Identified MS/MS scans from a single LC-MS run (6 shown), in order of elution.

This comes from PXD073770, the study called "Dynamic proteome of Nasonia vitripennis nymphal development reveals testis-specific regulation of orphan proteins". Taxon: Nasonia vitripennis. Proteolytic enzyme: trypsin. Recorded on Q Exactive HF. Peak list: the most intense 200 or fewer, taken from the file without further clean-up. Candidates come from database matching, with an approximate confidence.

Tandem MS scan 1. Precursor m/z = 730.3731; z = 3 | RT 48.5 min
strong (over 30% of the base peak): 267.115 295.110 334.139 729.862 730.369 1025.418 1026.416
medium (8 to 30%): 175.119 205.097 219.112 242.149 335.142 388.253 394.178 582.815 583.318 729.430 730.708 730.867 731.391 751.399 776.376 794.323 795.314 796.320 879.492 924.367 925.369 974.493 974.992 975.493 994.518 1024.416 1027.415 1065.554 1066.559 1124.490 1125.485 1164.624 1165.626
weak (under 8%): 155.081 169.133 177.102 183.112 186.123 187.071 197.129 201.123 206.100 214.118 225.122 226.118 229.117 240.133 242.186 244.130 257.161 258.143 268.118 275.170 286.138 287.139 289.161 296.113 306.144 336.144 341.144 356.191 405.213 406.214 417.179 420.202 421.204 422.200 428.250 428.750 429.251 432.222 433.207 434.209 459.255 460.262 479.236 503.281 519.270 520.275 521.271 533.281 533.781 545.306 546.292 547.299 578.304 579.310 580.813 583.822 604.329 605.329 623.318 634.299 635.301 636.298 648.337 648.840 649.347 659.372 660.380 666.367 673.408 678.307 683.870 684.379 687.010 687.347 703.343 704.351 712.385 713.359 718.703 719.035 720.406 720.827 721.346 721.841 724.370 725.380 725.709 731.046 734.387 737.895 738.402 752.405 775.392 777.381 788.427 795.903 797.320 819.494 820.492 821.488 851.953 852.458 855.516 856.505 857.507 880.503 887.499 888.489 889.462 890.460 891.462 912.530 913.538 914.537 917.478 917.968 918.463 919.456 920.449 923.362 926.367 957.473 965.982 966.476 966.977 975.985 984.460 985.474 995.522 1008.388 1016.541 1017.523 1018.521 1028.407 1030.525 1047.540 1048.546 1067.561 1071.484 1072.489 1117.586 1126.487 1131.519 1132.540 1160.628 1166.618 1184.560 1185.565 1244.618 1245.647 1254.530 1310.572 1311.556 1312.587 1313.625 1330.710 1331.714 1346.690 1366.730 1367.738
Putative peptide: LQNMLDKTQTEVDKLQER (0.90)
Order taken from the database: L1-Q2, L5-D6, Q16-E17
What each peak is:
* 974.992 = y16^2+ iso1
* 974.493 = y16^2+
* 175.119 = y1
* 242.149 = b2
* 975.493 = y16^2+ iso2
* 851.953 = y14^2+
* 852.458 = y14^2+ iso1
* 917.478 = y15^2+
* 788.427 = y6
* 965.982 = y16-17^2+
* 673.408 = y5
* 966.476 = y16-17^2+ iso1
* 356.191 = b3
* 225.122 = b2-17
* 738.402 = y12^2+ iso1
* 1117.586 = y9
* 1245.647 = y10
* 737.895 = y12^2+
* 545.306 = y4
* 887.499 = y7
* 1346.690 = y11
* 623.318 = y10^2+
* 1016.541 = y8
* 966.977 = y16-17^2+ iso2
* 432.222 = y3
* 578.304 = b10-18^2+
* 724.370 = prec-18^3+
Probable co-eluting peptide: FGEVTEC(+57.02)DVMNR (2+), giving b2 205.097, y2 289.161, b3 334.139, y3 420.202, b4 433.207, y4 519.270, y5 634.299, y6 794.323, y8 1024.416

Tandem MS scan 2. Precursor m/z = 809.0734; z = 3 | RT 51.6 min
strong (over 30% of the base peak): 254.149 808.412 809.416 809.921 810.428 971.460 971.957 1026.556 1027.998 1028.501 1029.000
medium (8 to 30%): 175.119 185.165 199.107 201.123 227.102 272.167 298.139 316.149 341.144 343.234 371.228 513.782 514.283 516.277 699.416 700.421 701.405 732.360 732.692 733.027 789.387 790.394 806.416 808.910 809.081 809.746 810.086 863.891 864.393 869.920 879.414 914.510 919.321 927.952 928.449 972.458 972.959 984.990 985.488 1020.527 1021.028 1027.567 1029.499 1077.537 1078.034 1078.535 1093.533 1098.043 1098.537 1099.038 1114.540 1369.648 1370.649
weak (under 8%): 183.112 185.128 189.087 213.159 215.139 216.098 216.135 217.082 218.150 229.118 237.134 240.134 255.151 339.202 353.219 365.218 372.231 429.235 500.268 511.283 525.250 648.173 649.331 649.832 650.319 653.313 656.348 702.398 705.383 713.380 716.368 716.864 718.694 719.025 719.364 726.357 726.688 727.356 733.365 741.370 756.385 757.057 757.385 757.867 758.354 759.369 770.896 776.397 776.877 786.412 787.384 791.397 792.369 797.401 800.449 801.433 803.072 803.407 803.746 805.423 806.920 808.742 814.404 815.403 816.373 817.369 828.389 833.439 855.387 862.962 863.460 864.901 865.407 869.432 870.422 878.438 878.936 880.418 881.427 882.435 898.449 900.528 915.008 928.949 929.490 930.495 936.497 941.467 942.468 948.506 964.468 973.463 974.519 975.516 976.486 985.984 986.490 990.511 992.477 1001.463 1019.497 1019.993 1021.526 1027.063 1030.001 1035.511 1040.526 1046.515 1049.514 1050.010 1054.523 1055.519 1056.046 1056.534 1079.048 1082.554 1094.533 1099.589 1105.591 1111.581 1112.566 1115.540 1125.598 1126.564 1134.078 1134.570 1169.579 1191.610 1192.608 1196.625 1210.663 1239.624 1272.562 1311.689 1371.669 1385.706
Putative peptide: GTLVISKPRDEDLGQYQC(+57.02)FAK (0.90)
Order taken from the database: G1-T2, P8-D12, G14-Q15, A20-K21
What each peak is:
* 1028.501 = y17^2+ iso1
* 1027.998 = y17^2+
* 971.460 = y16^2+
* 971.957 = y16^2+ iso1
* 254.149 = b3-18
* 1029.000 = y17^2+ iso2
* 809.081 = prec^3+
* 1078.034 = y18^2+ iso1
* 972.458 = y16^2+ iso2
* 1077.537 = y18^2+
* 201.123 = y2-17
* 1078.535 = y18^2+ iso2
* 863.891 = y14^2+
* 371.228 = b4
* 1029.499 = y17^2+ iso3
* 864.393 = y14^2+ iso1
* 927.952 = y15^2+
* 928.449 = y15^2+ iso1
* 1114.540 = y9
* 343.234 = a4
* 972.959 = y16^2+ iso3
* 878.438 = b16-17^2+
* 864.901 = y14^2+ iso2
* 928.949 = y15^2+ iso2
* 1115.540 = y9 iso1
* 183.112 = y3^2+
* 878.936 = b16-17^2+ iso1
* 803.407 = prec-18^3+ iso1
* 525.250 = y4
* 816.373 = y6
* 1001.463 = y8
* 756.385 = y19^3+
* 1134.078 = y19^2+
* 218.150 = y2
* 1019.497 = y17-17^2+
* 365.218 = y3
* 718.694 = y18^3+
* 656.348 = b12^2+
* 255.151 = b3-18 iso1
* 719.025 = y18^3+ iso1
* 353.219 = b4-18
* 803.072 = prec-18^3+
* 805.423 = b15^2+
* 1019.993 = y17-17^2+ iso1
* 372.231 = b4 iso1
* 653.313 = y5
* 719.364 = y18^3+ iso2
* 865.407 = y14^2+ iso3
* 803.746 = prec-18^3+ iso2
* 855.387 = y14-17^2+
* 1311.689 = b12
Probable co-eluting peptide: KADIGVAMGIAGSDVSK (2+), giving b8 786.412, y9 833.439, b11 1027.567, y11 1035.511, y13 1191.610, b15 1385.706

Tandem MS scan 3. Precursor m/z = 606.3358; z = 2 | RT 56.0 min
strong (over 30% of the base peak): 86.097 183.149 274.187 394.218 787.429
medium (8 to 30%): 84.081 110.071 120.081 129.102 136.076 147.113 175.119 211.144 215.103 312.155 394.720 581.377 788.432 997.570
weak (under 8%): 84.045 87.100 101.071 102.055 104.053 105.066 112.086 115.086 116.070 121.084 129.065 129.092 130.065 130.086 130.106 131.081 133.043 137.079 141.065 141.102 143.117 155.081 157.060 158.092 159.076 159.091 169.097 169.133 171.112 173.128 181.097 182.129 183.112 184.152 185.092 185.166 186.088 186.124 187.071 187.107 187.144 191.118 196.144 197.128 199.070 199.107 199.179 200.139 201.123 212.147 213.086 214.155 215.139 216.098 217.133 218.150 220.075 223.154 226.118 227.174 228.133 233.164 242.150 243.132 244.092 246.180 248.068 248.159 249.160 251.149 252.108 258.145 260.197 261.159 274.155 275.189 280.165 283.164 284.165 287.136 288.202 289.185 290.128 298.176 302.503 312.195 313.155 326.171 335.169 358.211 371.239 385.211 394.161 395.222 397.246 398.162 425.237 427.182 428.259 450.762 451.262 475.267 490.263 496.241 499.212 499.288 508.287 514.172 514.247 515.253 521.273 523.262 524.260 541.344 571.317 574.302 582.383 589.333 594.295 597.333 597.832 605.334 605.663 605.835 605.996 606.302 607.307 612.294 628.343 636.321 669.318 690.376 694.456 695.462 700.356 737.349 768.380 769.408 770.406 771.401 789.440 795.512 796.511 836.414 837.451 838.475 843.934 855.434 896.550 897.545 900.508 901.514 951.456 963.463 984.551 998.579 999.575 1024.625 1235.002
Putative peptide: VDPLPTVTDVR (0.99)
Order taken from the database: V1-D2, T8-D9
What each peak is:
* 787.429 = y7
* 183.149 = internal-PL-28
* 86.097 = Imm-L/I
* 394.218 = y7^2+
* 274.187 = y2
* 788.432 = y7 iso1
* 211.144 = internal-PL
* 312.155 = b3
* 175.119 = y1
* 394.720 = y7^2+ iso1
* 997.570 = y9
* 215.103 = b2
* 326.171 = internal-DPL
* 187.107 = a2
* 514.247 = internal-PTVTD
* 690.376 = y6
* 589.333 = y5
* 770.406 = y7-17
* 998.579 = y9 iso1
* 397.246 = a4
* 900.508 = y8
* 789.440 = y7 iso2
* 490.263 = y4
* 199.107 = internal-PT
* 425.237 = b4
* 184.152 = internal-PL-28 iso1
* 213.086 = internal-DP
* 313.155 = b3 iso1
* 173.128 = internal-TV-28
* 171.112 = internal-PT-28
* 87.100 = Imm-L/I iso1
* 185.092 = internal-DP-28
* 298.176 = internal-PTV
* 201.123 = internal-TV
* 597.333 = prec-18^2+
* 275.189 = y2 iso1
* 597.832 = prec-18^2+ iso1
* 499.288 = y9^2+
* 212.147 = internal-PL iso1
* 158.092 = y1-17
* 280.165 = internal-PTV-18
* 385.211 = y7-18^2+
* 183.112 = internal-TV-18
* 450.762 = y8^2+
* 515.253 = internal-PTVTD iso1
* 999.575 = y9 iso2
* 901.514 = y8 iso1
* 181.097 = internal-PT-18
* 571.317 = y5-18
* 451.262 = y8^2+ iso1
* 395.222 = y7^2+ iso2
* 112.086 = Imm-R-17
Probable co-eluting peptide: GEGATTIPLPVR (2+), giving b2 187.071, b3 244.092, y3 371.239, y5 581.377, y6 694.456, y7 795.512, y8 896.550

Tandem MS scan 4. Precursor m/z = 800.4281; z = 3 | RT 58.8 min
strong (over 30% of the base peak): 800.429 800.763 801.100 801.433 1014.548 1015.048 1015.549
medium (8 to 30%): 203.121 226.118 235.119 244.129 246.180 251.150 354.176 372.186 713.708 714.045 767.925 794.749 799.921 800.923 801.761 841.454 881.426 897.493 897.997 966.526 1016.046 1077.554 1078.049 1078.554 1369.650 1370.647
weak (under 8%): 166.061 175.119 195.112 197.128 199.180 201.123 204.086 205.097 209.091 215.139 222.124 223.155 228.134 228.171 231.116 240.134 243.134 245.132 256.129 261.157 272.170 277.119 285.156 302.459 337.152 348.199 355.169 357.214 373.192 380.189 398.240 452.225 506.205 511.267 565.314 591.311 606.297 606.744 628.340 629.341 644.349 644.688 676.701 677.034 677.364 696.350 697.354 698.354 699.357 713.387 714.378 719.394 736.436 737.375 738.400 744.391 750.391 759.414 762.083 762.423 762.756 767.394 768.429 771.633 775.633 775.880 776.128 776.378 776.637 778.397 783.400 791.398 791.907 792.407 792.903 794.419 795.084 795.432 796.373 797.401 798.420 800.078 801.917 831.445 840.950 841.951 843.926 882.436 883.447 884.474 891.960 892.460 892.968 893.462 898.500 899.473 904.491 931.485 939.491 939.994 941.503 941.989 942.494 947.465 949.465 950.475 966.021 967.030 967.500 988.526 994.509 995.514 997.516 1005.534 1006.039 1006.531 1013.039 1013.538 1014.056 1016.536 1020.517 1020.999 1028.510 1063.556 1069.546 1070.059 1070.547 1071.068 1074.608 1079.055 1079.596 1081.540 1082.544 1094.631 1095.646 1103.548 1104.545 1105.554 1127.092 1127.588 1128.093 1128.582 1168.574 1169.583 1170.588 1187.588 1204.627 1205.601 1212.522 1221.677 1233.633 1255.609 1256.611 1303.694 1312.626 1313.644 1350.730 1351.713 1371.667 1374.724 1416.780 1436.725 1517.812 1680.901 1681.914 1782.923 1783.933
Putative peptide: DKQPHLYTLVVRPDNTFEVK (0.99)
Order taken from the database: V11-R12, P13-D14, N15-T16
What each peak is:
* 800.429 = prec^3+
* 1015.048 = y17^2+ iso1
* 801.433 = prec^3+ iso3
* 1014.548 = y17^2+
* 800.763 = prec^3+ iso1
* 1015.549 = y17^2+ iso2
* 801.100 = prec^3+ iso2
* 372.186 = b3
* 1078.049 = b18^2+ iso1
* 244.129 = b2
* 1016.046 = y17^2+ iso3
* 246.180 = y2
* 1077.554 = b18^2+
* 354.176 = b3-18
* 1078.554 = b18^2+ iso2
* 235.119 = b4^2+
* 226.118 = b2-18
* 966.526 = y16^2+ iso1
* 897.997 = y15^2+ iso1
* 897.493 = y15^2+
* 841.454 = y14^2+ iso1
* 794.749 = prec-17^3+
* 677.034 = y17^3+ iso1
* 840.950 = y14^2+
* 795.084 = prec-17^3+ iso1
* 676.701 = y17^3+
* 966.021 = y16^2+
* 1079.055 = b18^2+ iso3
* 762.083 = y19^3+
* 1127.588 = b19^2+ iso1
* 737.375 = y6
* 967.030 = y16^2+ iso2
* 949.465 = y8
* 939.994 = b16^2+ iso1
* 762.423 = y19^3+ iso1
* 939.491 = b16^2+
* 1127.092 = b19^2+
* 841.951 = y14^2+ iso2
* 373.192 = b3 iso1
* 719.394 = b6
* 1303.694 = y11
* 762.756 = y19^3+ iso2
* 898.500 = y15^2+ iso2
* 950.475 = y8 iso1
* 1006.039 = y17-17^2+
* 1013.538 = b17^2+ iso1
* 1013.039 = b17^2+
* 1128.093 = b19^2+ iso2
* 1187.588 = y10-17
* 1204.627 = y10
* 245.132 = b2 iso1
* 1005.534 = y17-18^2+
* 1681.914 = y14 iso1
* 759.414 = y13^2+
* 606.297 = b5
* 1680.901 = y14
* 794.419 = prec-18^3+
* 357.214 = y3-18
* 1517.812 = y13
* 511.267 = internal-PHLY
* 1416.780 = y12
* 677.364 = y17^3+ iso2
* 228.171 = y2-18

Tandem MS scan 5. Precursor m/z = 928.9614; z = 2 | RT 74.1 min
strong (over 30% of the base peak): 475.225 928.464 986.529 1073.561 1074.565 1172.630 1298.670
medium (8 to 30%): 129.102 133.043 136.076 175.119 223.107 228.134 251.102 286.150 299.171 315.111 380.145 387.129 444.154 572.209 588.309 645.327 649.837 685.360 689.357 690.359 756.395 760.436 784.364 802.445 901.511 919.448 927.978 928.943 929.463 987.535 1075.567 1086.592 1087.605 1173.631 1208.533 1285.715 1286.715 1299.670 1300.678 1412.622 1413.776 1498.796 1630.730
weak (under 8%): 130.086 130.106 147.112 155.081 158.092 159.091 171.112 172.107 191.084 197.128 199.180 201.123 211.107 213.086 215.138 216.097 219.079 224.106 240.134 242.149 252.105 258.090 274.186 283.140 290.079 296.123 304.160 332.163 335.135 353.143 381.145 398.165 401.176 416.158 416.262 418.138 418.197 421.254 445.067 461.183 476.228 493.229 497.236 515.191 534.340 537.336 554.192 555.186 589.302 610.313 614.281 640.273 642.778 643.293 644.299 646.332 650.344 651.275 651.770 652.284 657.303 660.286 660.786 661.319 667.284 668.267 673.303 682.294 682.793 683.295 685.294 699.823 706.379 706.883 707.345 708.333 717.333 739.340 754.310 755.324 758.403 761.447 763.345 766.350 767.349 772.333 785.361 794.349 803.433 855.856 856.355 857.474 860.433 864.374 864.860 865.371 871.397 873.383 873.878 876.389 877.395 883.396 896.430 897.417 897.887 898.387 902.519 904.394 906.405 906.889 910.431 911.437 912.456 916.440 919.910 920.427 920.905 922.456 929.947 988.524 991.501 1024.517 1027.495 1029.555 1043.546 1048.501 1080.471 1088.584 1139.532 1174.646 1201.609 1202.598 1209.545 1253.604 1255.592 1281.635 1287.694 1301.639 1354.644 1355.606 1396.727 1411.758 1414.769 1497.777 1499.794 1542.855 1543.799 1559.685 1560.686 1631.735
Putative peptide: GPC(+57.02)EQLVSPEPEIFVR (0.99)
Order taken from the database: G1-P2, P9-E10, P11-E12
What each peak is:
* 1073.561 = y9
* 986.529 = y8
* 1172.630 = y10
* 1074.565 = y9 iso1
* 987.535 = y8 iso1
* 1285.715 = y11
* 175.119 = y1
* 1173.631 = y10 iso1
* 760.436 = y6
* 1286.715 = y11 iso1
* 315.111 = b3
* 444.154 = b4
* 1413.776 = y12
* 572.209 = b5
* 1075.567 = y9 iso2
* 387.129 = internal-PC(+57.02)E
* 784.364 = b7
* 133.043 = Imm-C(cam)
* 685.294 = b6
* 515.191 = internal-PC(+57.02)EQ
* 1414.769 = y12 iso1
* 657.303 = a6
* 871.397 = b8
* 534.340 = y4
* 667.284 = b6-18
* 155.081 = b2
* 421.254 = y3
* 555.186 = b5-17
* 785.361 = b7 iso1
* 766.350 = b7-18
* 418.138 = internal-C(+57.02)EQ
* 416.158 = a4
* 274.186 = y2
* 767.349 = b7-18 iso1
* 158.092 = y1-17
* 668.267 = b6-17
* 1080.471 = b10-17

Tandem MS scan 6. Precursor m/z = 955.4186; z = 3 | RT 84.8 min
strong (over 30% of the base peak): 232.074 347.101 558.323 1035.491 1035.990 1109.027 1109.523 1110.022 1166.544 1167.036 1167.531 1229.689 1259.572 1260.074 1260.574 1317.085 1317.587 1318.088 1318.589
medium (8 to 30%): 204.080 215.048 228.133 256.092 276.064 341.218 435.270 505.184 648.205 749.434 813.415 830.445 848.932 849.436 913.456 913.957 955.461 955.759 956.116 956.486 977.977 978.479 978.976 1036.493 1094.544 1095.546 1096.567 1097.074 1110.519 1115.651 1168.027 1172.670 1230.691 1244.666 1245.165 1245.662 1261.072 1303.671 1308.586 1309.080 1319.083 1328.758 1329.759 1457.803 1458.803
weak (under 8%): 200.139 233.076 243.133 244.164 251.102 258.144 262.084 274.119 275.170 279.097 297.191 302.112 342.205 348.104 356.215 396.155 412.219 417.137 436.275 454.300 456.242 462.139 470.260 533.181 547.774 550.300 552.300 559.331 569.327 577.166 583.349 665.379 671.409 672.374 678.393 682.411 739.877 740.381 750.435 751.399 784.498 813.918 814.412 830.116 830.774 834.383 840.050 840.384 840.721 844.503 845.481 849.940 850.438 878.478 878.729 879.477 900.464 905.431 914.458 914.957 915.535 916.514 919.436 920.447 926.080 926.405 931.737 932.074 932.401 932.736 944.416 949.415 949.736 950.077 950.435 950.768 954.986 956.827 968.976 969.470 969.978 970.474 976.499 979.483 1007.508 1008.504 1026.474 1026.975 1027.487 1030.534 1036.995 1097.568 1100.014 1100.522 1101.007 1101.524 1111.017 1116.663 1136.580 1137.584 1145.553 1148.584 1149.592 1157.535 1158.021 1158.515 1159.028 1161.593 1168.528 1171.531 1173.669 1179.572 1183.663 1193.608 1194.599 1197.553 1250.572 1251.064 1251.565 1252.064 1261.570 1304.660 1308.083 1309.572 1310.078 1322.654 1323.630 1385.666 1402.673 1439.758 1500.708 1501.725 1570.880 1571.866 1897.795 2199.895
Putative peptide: AC(+57.02)DWDFDEEAFREVSEEAKDFIR (0.99)
Order taken from the database: F21-R23
What each peak is:
* 1317.587 = y21^2+ iso1
* 1167.036 = y19^2+ iso1
* 1166.544 = y19^2+
* 1317.085 = y21^2+
* 1318.088 = y21^2+ iso2
* 1109.523 = y18^2+ iso1
* 1260.074 = y20^2+ iso1
* 1109.027 = y18^2+
* 1167.531 = y19^2+ iso2
* 1259.572 = y20^2+
* 347.101 = b3
* 1035.491 = y17^2+
* 1110.022 = y18^2+ iso2
* 1260.574 = y20^2+ iso2
* 1035.990 = y17^2+ iso1
* 232.074 = b2
* 1318.589 = y21^2+ iso3
* 977.977 = y16^2+
* 978.479 = y16^2+ iso1
* 1036.493 = y17^2+ iso2
* 435.270 = y3
* 1168.027 = y19^2+ iso3
* 1261.072 = y20^2+ iso3
* 276.064 = internal-C(+57.02)D
* 1094.544 = y9
* 913.456 = y15^2+
* 1110.519 = y18^2+ iso3
* 204.080 = a2
* 848.932 = y14^2+
* 849.436 = y14^2+ iso1
* 913.957 = y15^2+ iso1
* 978.976 = y16^2+ iso2
* 1308.586 = y21-17^2+
* 1309.080 = y21-17^2+ iso1
* 1095.546 = y9 iso1
* 813.415 = y13^2+
* 505.184 = a4
* 648.205 = b5
* 749.434 = y6
* 932.074 = y22^3+ iso1
* 813.918 = y13^2+ iso1
* 1036.995 = y17^2+ iso3
* 1158.021 = y19-17^2+
* 932.401 = y22^3+ iso2
* 302.112 = internal-DW
* 914.458 = y15^2+ iso2
* 1309.572 = y21-17^2+ iso2
* 931.737 = y22^3+
* 739.877 = y12^2+
* 878.478 = y7
* 1251.565 = y20-17^2+ iso1
* 949.736 = prec-17^3+
* 1251.064 = y20-17^2+
* 200.139 = internal-AK
* 969.470 = y16-17^2+
* 550.300 = y4
* 849.940 = y14^2+ iso2
* 1158.515 = y19-17^2+ iso1
* 577.166 = internal-C(+57.02)DWD
* 1308.083 = y21-18^2+
* 979.483 = y16^2+ iso3
* 274.119 = internal-DW-28
* 1100.522 = y18-17^2+
* 533.181 = b4
* 1157.535 = y19-18^2+
* 348.104 = b3 iso1
* 436.275 = y3 iso1
* 740.381 = y12^2+ iso1
* 750.435 = y6 iso1
* 1007.508 = y8
* 1193.608 = y10
* 840.384 = y20^3+ iso1
* 968.976 = y16-18^2+
* 678.393 = y5
* 949.415 = prec-18^3+
* 1322.654 = y11
* 462.139 = internal-C(+57.02)DW
* 417.137 = internal-DWD
* 950.077 = prec-17^3+ iso1
* 932.736 = y22^3+ iso3
* 879.477 = y7 iso1
* 1250.572 = y20-18^2+
* 969.978 = y16-17^2+ iso1
* 1026.975 = y17-18^2+ iso1
* 1026.474 = y17-18^2+
* 1008.504 = y8 iso1
* 914.957 = y15^2+ iso3
* 840.050 = y20^3+
* 547.774 = y9^2+
* 850.438 = y14^2+ iso3
* 970.474 = y16-17^2+ iso2
* 1310.078 = y21-17^2+ iso3
* 840.721 = y20^3+ iso2
* 1100.014 = y18-18^2+
* 1252.064 = y20-17^2+ iso2
* 233.076 = b2 iso1
Probable co-eluting peptide: LNIIEVGGPSFLLPSVQK (2+), giving b2 228.133, y2 275.170, b3 341.218, b4 454.300, y5 558.323, y6 671.409, b6 682.411, y11 1172.670, y12 1229.689, y13 1328.758, y14 1457.803, y15 1570.880